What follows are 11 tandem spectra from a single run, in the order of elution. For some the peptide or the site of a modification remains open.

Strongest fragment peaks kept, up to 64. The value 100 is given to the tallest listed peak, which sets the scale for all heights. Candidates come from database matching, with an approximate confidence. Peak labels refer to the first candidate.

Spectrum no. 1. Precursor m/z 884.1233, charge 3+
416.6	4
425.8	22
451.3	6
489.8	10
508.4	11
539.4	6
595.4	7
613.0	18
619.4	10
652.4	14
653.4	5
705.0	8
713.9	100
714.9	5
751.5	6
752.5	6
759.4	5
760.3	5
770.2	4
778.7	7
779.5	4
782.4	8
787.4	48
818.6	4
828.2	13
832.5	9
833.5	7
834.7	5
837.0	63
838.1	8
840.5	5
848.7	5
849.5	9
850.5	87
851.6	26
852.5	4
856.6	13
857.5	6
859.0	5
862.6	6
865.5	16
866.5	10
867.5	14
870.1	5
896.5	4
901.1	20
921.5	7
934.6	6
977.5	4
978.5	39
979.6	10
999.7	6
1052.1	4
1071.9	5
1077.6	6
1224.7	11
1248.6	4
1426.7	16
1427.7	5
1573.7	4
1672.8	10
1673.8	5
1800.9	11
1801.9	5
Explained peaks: 425.8 (y6++) | 451.3 (y1+) | 489.8 (y8++) | 508.4 (y2+) | 539.4 (y9++) | 595.4 (y3+) | 613.0 (y10++) | 619.4 (b3+) | 652.4 (y4+) | 705.0 (b10-H2O++) | 713.9 (b10++) | 782.4 (b4+) | 787.4 (b11++) | 828.2 (b12-H2O++) | 832.5 (y6-H2O+) | 837.0 (b12++) | 850.5 (y6+) | 851.6 (y6+ 13C) | 856.6 (b13-H2O++) | 865.5 (b13++) | 896.5 (b5+) | 901.1 (b14++) | 921.5 (y7+) | 978.5 (y8+) | 979.6 (y8+ 13C) | 1077.6 (y9+) | 1224.7 (y10+) | 1426.7 (b10+) | 1427.7 (b10+ 13C) | 1573.7 (b11+) | 1672.8 (b12+) | 1673.8 (b12+ 13C) | 1800.9 (b14+) | 1801.9 (b14+ 13C)
Peptide matches:
#1 [TMTpro]-NTVYNSDDNVFVGAPTGSGK[TMTpro] - secure
Precursor error: -1.9 ppm; Explained intensity: 79%; Bonds covered: 12 of 19

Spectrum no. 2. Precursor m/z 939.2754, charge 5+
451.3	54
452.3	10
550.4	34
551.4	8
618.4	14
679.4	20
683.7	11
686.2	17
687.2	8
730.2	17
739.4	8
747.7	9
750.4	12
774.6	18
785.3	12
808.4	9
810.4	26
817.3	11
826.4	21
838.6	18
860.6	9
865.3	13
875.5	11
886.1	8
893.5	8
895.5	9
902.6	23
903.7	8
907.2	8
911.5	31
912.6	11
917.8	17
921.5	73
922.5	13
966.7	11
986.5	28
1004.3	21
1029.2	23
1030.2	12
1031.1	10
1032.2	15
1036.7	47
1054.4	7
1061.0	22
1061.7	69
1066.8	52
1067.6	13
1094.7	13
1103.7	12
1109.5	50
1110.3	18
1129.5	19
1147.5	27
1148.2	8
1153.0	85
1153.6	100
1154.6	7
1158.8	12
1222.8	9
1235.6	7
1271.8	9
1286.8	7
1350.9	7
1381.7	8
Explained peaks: 451.3 (y1+) | 452.3 (y1+ 13C) | 550.4 (y2+) | 551.4 (y2+ 13C) | 618.4 (y8++) | 679.4 (y3+) | 750.4 (y4+) | 774.6 (b11++) | 838.6 (b12++) | 893.5 (b13-H2O++) | 902.6 (b13++) | 911.5 (b5-H2O+) | 912.6 (b5-H2O+ 13C) | 966.7 (b14++) | 1094.7 (b16++) | 1158.8 (b17++) | 1222.8 (b18++) | 1235.6 (y8+) | 1286.8 (b19++) | 1350.9 (b20++)
Peptide matches:
#1 [TMTpro]-TQHEEFVTSLAQQQQQQQQQQQQLQMPQMEAEVK[TMTpro] at M+1 - probable
Explained intensity: 25%; Bonds covered: 14 of 33

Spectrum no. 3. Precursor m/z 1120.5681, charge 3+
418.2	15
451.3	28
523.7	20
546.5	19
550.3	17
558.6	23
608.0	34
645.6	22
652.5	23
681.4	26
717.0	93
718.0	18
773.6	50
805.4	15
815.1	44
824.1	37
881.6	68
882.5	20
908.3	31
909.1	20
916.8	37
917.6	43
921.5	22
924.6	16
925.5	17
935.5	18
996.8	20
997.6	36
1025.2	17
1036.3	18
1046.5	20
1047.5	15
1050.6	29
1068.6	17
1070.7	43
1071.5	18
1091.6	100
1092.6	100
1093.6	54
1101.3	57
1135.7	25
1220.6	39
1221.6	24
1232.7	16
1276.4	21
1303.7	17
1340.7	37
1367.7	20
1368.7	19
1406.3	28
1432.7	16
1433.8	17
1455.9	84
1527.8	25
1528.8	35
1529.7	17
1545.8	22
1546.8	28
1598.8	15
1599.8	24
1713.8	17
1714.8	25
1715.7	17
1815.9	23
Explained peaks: 451.3 (y1+) | 523.7 (b6++) | 546.5 (y7++) | 550.3 (y2+) | 652.5 (b9++) | 681.4 (y3+) | 717.0 (b10++) | 773.6 (b11++) | 805.4 (b4+) | 815.1 (b12-H2O++) | 824.1 (b12++) | 881.6 (b13++) | 908.3 (y13++) | 916.8 (b14++) | 1046.5 (b6+) | 1047.5 (b6+ 13C) | 1070.7 (b16++) | 1091.6 (y7+) | 1220.6 (y8+) | 1221.6 (y8+ 13C) | 1232.7 (b8+) | 1276.4 (b20++) | 1303.7 (b9+) | 1367.7 (y9+) | 1368.7 (y9+ 13C) | 1432.7 (b10+) | 1433.8 (b10+ 13C) | 1527.8 (y10+) | 1528.8 (b11-NH3+) | 1529.7 (b11-NH3+ 13C) | 1545.8 (b11+) | 1598.8 (y11+) | 1713.8 (y12+) | 1815.9 (b14-NH3+)
Peptide matches:
#1 [TMTpro]-AYHEQLSVAEITN[Deamidated]AC[Carbamidomethyl]FEPANQMVK[TMTpro] - probable
#2 [TMTpro]-AYHEQLSVAEITNAC[Carbamidomethyl]FEPAN[Deamidated]QMVK[TMTpro] - outside chance
Too few site-determining ions to place the modification firmly.
Precursor error: +0.1 ppm; Explained intensity: 53%; Bonds covered: 16 of 23

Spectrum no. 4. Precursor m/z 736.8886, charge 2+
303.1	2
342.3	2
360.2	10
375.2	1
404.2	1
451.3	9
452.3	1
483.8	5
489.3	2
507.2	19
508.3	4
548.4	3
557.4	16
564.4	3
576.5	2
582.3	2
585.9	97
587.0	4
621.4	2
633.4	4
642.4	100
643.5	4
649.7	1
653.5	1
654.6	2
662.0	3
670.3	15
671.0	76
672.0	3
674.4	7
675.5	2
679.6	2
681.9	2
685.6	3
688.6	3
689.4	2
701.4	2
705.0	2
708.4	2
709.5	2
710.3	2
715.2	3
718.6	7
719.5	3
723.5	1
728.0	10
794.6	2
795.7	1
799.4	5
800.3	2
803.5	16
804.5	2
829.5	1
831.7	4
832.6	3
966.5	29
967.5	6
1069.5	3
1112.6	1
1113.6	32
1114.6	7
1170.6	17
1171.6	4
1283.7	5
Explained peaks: 303.1 (y3+) | 360.2 (y4+) | 507.2 (y5+) | 508.3 (y5+ 13C) | 557.4 (b3-H2O+) | 670.3 (y6+) | 674.4 (b4+) | 675.5 (b4+ 13C) | 728.0 (precursor-H2O++) | 799.4 (y7+) | 800.3 (y7+ 13C) | 803.5 (b5+) | 804.5 (b5+ 13C) | 966.5 (b6+) | 967.5 (b6+ 13C) | 1069.5 (y10+) | 1113.6 (b7+) | 1114.6 (b7+ 13C) | 1170.6 (b8+) | 1171.6 (b8+ 13C) | 1283.7 (b9+)
Peptide matches:
#1 [TMTpro]-VGNVEYFGLGN - secure
Precursor error: -0.4 ppm; Explained intensity: 36%; Bonds covered: 7 of 10

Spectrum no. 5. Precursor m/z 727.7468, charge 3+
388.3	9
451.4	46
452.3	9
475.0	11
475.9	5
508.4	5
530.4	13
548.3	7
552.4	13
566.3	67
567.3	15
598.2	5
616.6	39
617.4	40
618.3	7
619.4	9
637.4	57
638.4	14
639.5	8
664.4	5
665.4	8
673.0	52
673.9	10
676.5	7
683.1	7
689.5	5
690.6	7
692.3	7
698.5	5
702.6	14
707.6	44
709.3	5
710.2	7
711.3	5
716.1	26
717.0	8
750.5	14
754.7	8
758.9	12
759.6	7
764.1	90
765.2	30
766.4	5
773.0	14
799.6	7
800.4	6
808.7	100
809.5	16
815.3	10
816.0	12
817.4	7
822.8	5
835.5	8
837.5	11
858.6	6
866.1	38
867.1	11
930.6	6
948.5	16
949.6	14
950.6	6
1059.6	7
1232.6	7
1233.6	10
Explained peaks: 451.4 (y1+) | 452.3 (y1+ 13C) | 530.4 (b7++) | 548.3 (y2-H2O+) | 566.3 (y2+) | 567.3 (y2+ 13C) | 616.6 (b9++) | 619.4 (y3-H2O+) | 637.4 (y3+) | 638.4 (y3+ 13C) | 673.0 (b10++) | 683.1 (y10++) | 689.5 (b4+) | 707.6 (b11-H2O++) | 750.5 (y4+) | 764.1 (b12-H2O++) | 773.0 (b12++) | 808.7 (b13++) | 816.0 (y13-H2O++) | 817.4 (b5+) | 837.5 (y5+) | 866.1 (b14++) | 930.6 (b6+) | 1059.6 (b7+)
Peptide matches:
#1 [TMTpro]-LDGVQLEGDLSLADK[TMTpro] - probable
#2 [TMTpro]-LDAGRLEGDLSLADK[TMTpro] - outside chance
#3 [TMTpro]-LDGARLEGDLSLADK[TMTpro] - outside chance
The evidence is split between these peptides.
Precursor error: +0.0 ppm; Explained intensity: 63%; Bonds covered: 10 of 14

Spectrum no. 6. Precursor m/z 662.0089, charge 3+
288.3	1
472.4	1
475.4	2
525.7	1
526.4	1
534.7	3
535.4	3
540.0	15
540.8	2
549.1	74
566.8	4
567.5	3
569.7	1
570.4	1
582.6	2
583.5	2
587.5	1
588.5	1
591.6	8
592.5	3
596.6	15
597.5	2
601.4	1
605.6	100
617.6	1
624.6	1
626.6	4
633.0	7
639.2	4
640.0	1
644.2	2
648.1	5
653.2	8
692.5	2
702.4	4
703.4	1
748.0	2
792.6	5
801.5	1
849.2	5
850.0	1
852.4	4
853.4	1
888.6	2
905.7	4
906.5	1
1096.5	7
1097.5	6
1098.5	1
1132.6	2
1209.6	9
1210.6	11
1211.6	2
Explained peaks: 540.0 (b7-H2O++) | 549.1 (b7++) | 566.8 (y10++) | 633.0 (b9-H2O++) | 702.4 (y6+) | 703.4 (y6+ 13C) | 792.6 (b12++) | 801.5 (y7+) | 849.2 (b13++) | 852.4 (b5+) | 853.4 (b5+ 13C) | 888.6 (y8+) | 905.7 (b14++) | 1096.5 (b7+)
Peptide matches:
#1 [TMTpro]-SANC[Carbamidomethyl]DPFSVTEALIR - secure
Precursor error: -0.4 ppm; Explained intensity: 38%; Bonds covered: 7 of 14

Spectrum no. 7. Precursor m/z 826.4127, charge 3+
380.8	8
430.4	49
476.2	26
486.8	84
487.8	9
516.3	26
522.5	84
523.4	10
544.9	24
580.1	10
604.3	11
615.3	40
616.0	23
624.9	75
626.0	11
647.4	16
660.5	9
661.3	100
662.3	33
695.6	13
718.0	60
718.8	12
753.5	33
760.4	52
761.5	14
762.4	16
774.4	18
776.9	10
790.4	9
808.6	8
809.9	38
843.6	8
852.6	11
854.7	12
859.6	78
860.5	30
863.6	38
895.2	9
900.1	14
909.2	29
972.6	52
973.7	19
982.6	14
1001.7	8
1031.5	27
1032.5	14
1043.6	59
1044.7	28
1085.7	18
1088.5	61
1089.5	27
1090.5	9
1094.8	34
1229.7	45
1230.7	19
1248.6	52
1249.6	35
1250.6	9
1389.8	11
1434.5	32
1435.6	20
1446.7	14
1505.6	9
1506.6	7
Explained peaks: 380.8 (b5++) | 430.4 (b6++) | 476.2 (y3+) | 516.3 (y8++ or b2-NH3+) | 522.5 (b8++) | 544.9 (y9++) | 604.3 (y4+) | 615.3 (b10++) | 624.9 (y10++) | 647.4 (b4+) | 660.5 (y11++) | 661.3 (y5+) | 662.3 (y5+ 13C) | 695.6 (b11++) | 718.0 (y12++) | 753.5 (y13++) | 760.4 (b5+) | 761.5 (b5+ 13C) | 774.4 (y6+) | 809.9 (y14++) | 843.6 (b14-H2O++) | 852.6 (b14++) | 859.6 (b6+ or y15++) | 900.1 (b15-H2O++) | 909.2 (b15++) | 972.6 (b7+) | 973.7 (b7+ 13C) | 1001.7 (b17++) | 1031.5 (y8+) | 1032.5 (y8+ 13C) | 1043.6 (b8+) | 1044.7 (b8+ 13C) | 1085.7 (b18-H2O++) | 1088.5 (y9+) | 1089.5 (y9+ 13C) | 1094.8 (b18++) | 1229.7 (b10+) | 1230.7 (b10+ 13C) | 1248.6 (y10+) | 1249.6 (y10+ 13C) | 1389.8 (b11+) | 1434.5 (y12+) | 1435.6 (y12+ 13C) | 1446.7 (b12+) | 1505.6 (y13+) | 1506.6 (y13+ 13C)
Peptide matches:
#1 [TMTpro]-DLGGIVLAN[Deamidated]AC[Carbamidomethyl]GPC[Carbamidomethyl]IGQWDR - probable
Precursor error: -0.0 ppm; Explained intensity: 82%; Bonds covered: 14 of 19

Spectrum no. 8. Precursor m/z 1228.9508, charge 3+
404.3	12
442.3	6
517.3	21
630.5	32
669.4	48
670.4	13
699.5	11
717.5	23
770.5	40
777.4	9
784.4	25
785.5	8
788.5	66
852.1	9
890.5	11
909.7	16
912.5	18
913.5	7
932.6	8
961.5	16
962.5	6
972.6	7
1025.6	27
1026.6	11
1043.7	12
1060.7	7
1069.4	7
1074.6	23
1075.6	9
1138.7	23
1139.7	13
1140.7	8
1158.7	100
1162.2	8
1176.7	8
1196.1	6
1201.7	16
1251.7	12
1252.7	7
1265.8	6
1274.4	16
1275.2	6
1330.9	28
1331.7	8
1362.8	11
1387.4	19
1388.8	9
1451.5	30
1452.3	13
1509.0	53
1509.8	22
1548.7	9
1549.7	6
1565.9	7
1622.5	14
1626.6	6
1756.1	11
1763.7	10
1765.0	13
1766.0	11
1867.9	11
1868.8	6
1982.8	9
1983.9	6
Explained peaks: 442.3 (y4+) | 517.3 (b2-H2O+) | 669.4 (y6+) | 670.4 (y6+ 13C) | 777.4 (b5+) | 784.4 (y7+) | 785.5 (y7+ 13C) | 852.1 (y15++) | 890.5 (b6+) | 909.7 (y16++) | 912.5 (y8+) | 913.5 (y8+ 13C) | 932.6 (y24+++) | 961.5 (b7+) | 962.5 (b7+ 13C) | 1025.6 (y9+) | 1026.6 (y9+ 13C) | 1069.4 (y19++) | 1074.6 (b8+) | 1075.6 (b8+ 13C) | 1138.7 (y10+) | 1139.7 (y10+ 13C) | 1162.2 (y20++) | 1251.7 (y11+) | 1252.7 (y11+ 13C) | 1274.4 (b20++) | 1330.9 (b21++) | 1362.8 (y23++ or b10+) | 1387.4 (b22++) | 1388.8 (y12+) | 1451.5 (b23++) | 1509.0 (b24++) | 1548.7 (b11+) | 1549.7 (b11+ 13C) | 1565.9 (b25++) | 1622.5 (b26++) | 1626.6 (y29++) | 1756.1 (b29++) | 1867.9 (b14+) | 1868.8 (b14+ 13C) | 1982.8 (b15+) | 1983.9 (b15+ 13C)
Peptide matches:
#1 [TMTpro]-ETGANLAIC[Carbamidomethyl]QWGFDDEANHLLLQN[Deamidated]NLPAVR - probable
#2 [TMTpro]-ETGANLAIC[Carbamidomethyl]QWGFDDEANHLLLQNN[Deamidated]LPAVR - outside chance
Too few site-determining ions to place the modification firmly.
Precursor error: -0.6 ppm; Explained intensity: 58%; Bonds covered: 19 of 29

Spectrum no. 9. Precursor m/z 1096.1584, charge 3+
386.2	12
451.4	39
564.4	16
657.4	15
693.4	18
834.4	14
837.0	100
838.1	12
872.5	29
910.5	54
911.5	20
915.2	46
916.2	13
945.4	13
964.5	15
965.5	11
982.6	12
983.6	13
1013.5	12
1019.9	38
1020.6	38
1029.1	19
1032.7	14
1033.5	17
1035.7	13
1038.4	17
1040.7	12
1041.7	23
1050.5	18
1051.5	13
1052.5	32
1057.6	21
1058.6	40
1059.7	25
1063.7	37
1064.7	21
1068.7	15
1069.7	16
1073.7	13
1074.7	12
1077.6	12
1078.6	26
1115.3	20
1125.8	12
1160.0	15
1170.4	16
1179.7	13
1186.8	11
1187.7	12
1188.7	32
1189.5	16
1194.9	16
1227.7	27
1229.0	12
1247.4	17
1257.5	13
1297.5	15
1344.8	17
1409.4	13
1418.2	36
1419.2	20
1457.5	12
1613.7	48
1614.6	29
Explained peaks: 657.4 (y6+) | 945.4 (y18++) | 1038.4 (b27+++ or b18-H2O++) | 1063.7 (b7+) | 1064.7 (b7+ 13C) | 1187.7 (y23-H2O++)
Peptide matches:
#1 [TMTpro]-MHQPPPASC[Carbamidomethyl]SSSSSSSSSSC[Carbamidomethyl]EC[Carbamidomethyl]ARVGVR - outside chance
#2 [TMTpro]-SGNFGGSR[Methyl]NMGGPYGGGNYGP[Oxidation]GGSGGSGGYGGR - outside chance

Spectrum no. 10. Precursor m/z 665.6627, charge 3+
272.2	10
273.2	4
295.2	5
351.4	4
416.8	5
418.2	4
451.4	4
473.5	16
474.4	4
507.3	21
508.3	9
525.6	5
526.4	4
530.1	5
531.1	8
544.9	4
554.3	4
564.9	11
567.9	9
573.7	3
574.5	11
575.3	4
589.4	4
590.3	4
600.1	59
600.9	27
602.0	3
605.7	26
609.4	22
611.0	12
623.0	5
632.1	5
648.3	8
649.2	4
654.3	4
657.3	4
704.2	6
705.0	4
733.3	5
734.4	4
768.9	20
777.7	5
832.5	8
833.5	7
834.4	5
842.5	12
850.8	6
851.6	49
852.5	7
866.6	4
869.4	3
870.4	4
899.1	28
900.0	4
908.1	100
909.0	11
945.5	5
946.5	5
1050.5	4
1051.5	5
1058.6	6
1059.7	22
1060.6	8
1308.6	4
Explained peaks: 295.2 (y2+) | 473.5 (b6++) | 507.3 (b2+) | 508.3 (b2+ 13C) | 531.1 (b7++) | 574.5 (b8++) | 589.4 (y4+) | 632.1 (b9++) | 733.3 (y6+) | 832.5 (b5+) | 945.5 (b6+) | 1050.5 (y9+)
Peptide matches:
#1 [TMTpro]-TTPPMLDSDGSFFLY - probable
Precursor error: -0.3 ppm; Explained intensity: 14%; Bonds covered: 8 of 14

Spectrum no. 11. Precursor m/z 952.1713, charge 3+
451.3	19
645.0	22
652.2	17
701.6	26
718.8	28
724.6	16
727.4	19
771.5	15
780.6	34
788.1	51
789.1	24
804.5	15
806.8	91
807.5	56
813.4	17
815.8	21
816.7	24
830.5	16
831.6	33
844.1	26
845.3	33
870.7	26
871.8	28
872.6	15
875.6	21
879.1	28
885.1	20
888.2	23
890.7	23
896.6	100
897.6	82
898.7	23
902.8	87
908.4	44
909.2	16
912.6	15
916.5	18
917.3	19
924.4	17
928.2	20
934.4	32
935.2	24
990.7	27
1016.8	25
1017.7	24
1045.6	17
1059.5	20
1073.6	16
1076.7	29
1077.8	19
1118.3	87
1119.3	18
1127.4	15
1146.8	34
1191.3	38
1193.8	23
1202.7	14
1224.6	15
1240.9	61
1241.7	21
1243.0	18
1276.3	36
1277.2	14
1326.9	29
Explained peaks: 780.6 (b13++) | 804.5 (y9+) | 806.8 (b14-H2O++) | 845.3 (b6+) | 875.6 (y10+) | 990.7 (b17++) | 1045.6 (b8+) | 1076.7 (b19++) | 1118.3 (b20-H2O++) | 1127.4 (b20++) | 1146.8 (b21-H2O++) | 1191.3 (b22++) | 1224.6 (y13+) | 1240.9 (b23++) | 1276.3 (b24++) | 1326.9 (b25++)
Peptide matches:
#1 [TMTpro]-SGDAPLTVNELGTAYVSATTGAVATAL - uncertain

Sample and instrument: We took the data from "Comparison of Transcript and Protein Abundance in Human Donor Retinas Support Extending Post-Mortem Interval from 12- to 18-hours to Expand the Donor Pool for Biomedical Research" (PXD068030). Source species: Homo sapiens. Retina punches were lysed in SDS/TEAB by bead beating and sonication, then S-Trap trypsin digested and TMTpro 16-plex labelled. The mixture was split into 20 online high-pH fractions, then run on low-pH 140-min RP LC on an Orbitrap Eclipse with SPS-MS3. Conditions of this sample: material: retina (macular punch inferior to fovea); mixed in multiplex: post-mortem interval 12 h and 18 h, 7 donors; fraction: high pH fraction 26% acetonitrile. enzyme=trypsin. Fragmentation by CID; spectra measured on Orbitrap Eclipse. Expect fragment mass errors of up to 0.5 m/z.